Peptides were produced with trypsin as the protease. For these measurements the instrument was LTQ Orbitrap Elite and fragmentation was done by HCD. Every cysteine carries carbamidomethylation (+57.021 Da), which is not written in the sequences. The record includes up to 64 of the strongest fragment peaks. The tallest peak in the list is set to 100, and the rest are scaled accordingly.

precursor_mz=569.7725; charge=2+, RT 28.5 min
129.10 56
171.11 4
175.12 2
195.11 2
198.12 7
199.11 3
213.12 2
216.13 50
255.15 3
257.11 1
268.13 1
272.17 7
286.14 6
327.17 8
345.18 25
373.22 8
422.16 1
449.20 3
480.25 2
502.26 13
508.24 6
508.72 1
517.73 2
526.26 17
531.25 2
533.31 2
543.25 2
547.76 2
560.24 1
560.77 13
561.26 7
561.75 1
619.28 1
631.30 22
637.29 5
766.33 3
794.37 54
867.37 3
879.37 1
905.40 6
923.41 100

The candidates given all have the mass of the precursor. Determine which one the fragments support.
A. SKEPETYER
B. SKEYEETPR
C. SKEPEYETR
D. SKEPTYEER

B, SKEYEETPR.

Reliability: high
Fragment matches:
y7 923.41
y6 794.37
b2 216.13
b3 345.18
y5 631.30
y8^2 526.26
y4 502.26
parent-H2O^2 560.77
b3-H2O 327.17
y3 373.22
b2-H2O 198.12
parent-NH3^2 561.26
y2 272.17
y7-H2O 905.40
b4 508.24
b5 637.29
b6 766.33
b7 867.37
b2-NH3 199.11
y2-NH3 255.15
y1 175.12
int(EYE) 422.16